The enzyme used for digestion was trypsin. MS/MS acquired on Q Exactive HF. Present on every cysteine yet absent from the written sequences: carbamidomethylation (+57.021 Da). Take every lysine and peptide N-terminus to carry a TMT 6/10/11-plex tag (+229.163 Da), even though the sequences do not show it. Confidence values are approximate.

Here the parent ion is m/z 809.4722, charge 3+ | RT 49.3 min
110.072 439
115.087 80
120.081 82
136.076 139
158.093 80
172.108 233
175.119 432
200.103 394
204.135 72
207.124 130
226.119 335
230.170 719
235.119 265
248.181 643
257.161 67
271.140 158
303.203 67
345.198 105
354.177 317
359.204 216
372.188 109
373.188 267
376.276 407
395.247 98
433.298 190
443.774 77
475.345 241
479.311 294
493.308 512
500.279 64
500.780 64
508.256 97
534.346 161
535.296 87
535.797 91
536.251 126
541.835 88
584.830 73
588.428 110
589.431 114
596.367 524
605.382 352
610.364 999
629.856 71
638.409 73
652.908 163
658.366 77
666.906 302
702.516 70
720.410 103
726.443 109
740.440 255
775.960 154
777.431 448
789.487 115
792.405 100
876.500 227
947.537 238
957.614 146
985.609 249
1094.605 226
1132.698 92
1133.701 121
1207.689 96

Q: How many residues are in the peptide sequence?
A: Its length is 17 residues.

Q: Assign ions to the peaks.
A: b_7++ 610.36, tag ion 230.17, b_5++ 493.31, y_6+ 777.43, imm H 110.07, y_1+ 376.28, y_4+ 605.38, b_8++ 666.91, int PH 235.12, b_9++ 740.44, b_5+ 985.61, y_8+ 947.54, y_7+ 876.50, y_9+ 1094.61, y_2+ 433.30, y_3+ 534.35, b_10++ 775.96, a_5+ 957.61, int PH-CO 207.12, b_3+ 789.49, b_1+ 345.20, y_5+ 720.41, b_3++ 395.25, y_10+ 1207.69, b_6++ 541.84, imm F 120.08, b_4++ 443.77

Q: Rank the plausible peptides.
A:
1. DSKPVPHLFAVGDATGK (prob. 0.99)